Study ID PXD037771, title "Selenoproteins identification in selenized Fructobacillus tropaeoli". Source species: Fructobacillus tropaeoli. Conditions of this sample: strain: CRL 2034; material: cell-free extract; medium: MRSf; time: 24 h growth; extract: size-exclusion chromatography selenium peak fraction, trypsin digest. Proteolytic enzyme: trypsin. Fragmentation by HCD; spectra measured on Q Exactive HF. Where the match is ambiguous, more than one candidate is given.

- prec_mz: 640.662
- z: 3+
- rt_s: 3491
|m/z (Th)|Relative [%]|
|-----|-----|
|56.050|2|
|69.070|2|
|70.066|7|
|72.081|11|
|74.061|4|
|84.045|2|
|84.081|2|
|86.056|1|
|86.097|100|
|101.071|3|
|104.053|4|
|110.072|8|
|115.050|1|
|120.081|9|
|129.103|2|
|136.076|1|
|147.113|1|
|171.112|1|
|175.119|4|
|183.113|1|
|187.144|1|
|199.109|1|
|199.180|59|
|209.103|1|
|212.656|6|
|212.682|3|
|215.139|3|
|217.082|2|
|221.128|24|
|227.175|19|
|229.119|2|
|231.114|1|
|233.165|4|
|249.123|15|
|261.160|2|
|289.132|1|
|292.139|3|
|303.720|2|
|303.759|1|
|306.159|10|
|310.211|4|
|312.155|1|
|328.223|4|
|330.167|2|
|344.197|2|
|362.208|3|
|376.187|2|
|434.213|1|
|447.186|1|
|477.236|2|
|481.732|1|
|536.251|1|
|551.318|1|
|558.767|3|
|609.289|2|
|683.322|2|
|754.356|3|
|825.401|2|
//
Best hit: LITFLDTPGHAAFTEMR
Estimated probability: 99%
Also possible: none close
PTMs: none; Monoisotopic mass: 1918.9611 Da; Share of listed intensity explained: 89%; Backbone bonds with an ion: 11 of 16; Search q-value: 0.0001; Precursor neutral mass: 1918.964 Da; Order not fixed by the main ion series: F4-D6, P8-G9, T14-E15
Explained peaks: 175.119 [y1]; 306.159 [y2]; 536.251 [y4]; 683.322 [y5]; 754.356 [y6]; 825.401 [y7]; 481.732 [y8²⁺]; 558.767 [y10²⁺]; 609.289 [y11²⁺]; 227.175 [b2]; 328.223 [b3]; 289.132 [y2-NH3]; 310.211 [b3-H2O]; 199.180 [a2]; 171.112 [TP-CO internal]; 187.144 [IT-CO internal]; 199.109 [TP internal]; 209.103 [HA internal]; 215.139 [IT internal]; 217.082 [DT internal]; 221.128 [TF-CO internal]; 229.119 [LD internal]; 231.114 [TF-H2O internal]; 233.165 [FL-CO internal]; 249.123 [TF internal]; 261.160 [FL internal]; 292.139 [PGH internal]; 312.155 [LDT-H2O internal]; 330.167 [LDT internal]; 344.197 [ITF-H2O internal]; 362.208 [ITF internal]; 376.187 [FLD internal]; 434.213 [PGHAA internal]; 477.236 [TFLD internal]; 70.066 [immonium P]; 74.061 [immonium T]; 84.045 [immonium E-H2O]; 86.097 [immonium L/I]; 104.053 [immonium M]; 110.072 [immonium H]; 120.081 [immonium F]